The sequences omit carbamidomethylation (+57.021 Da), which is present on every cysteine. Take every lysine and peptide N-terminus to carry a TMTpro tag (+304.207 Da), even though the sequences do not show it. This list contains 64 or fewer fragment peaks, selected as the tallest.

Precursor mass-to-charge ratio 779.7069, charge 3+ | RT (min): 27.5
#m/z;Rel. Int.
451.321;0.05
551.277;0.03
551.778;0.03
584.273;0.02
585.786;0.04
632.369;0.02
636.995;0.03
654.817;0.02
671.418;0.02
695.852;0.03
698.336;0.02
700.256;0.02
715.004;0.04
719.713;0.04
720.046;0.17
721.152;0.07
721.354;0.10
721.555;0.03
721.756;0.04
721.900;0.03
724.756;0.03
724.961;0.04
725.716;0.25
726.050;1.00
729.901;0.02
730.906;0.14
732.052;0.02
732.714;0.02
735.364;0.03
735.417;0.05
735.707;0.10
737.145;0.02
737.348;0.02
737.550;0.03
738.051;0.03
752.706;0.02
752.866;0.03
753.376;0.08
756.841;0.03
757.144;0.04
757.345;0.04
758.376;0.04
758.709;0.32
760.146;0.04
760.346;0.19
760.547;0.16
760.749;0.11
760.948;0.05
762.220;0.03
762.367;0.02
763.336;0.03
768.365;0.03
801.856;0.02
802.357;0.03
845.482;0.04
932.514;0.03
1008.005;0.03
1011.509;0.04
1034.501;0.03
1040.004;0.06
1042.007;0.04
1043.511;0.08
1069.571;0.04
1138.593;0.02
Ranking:
1. NNVNVSHS[+79.9663]HNDHM[+15.9949]K | probable
Modified residues: phosphorylation on S8 and oxidation on M13
Formula: C81[13C]14H152N27[15N]4O33PS
Monoisotopic mass: 2336.0978 Da
Explained intensity: 11%
Cleavages seen: 7 of 13
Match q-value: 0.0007
Protein's organism: Plasmodium falciparum
Neutral mass: 2336.099 Da
Residues the ladder does not order: N1-V3, N4-V5, H9-D11, H12-M13
Peaks accounted for: y1 (451.321), y6^2 (551.277), y6^2 isotope (551.778), y7-98^2 (585.786), b3 (632.369), y3-64 (671.418), y3 (735.417), b11-98^2 (752.866), precursor-64^3 (758.376), b11^2 (801.856), b11^2 isotope (802.357), b5 (845.482), b6 (932.514), b7 (1069.571), b8-98 (1138.593)

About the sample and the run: The analysed material came from Plasmodium falciparum 3D7. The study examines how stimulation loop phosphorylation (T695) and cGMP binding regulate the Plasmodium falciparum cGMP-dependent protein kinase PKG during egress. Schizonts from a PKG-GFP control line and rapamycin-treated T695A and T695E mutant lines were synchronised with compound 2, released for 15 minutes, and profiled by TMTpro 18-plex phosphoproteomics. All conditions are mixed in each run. Sample conditions: strain: 3D7; material: schizonts; treatment: compound 2 for 2 h then washout for 15 min; extract: phosphopeptides (SMOAC TiO2 and Fe-NTA), high pH reversed-phase fraction; tmt mix: PKG-GFP control, pkg T695A and pkg T695E lines (rapamycin treated), 3 biological x 2 technical replicates; fraction: 4. Proteolysis: trypsin. Fragmentation: CID; instrument: Orbitrap Eclipse.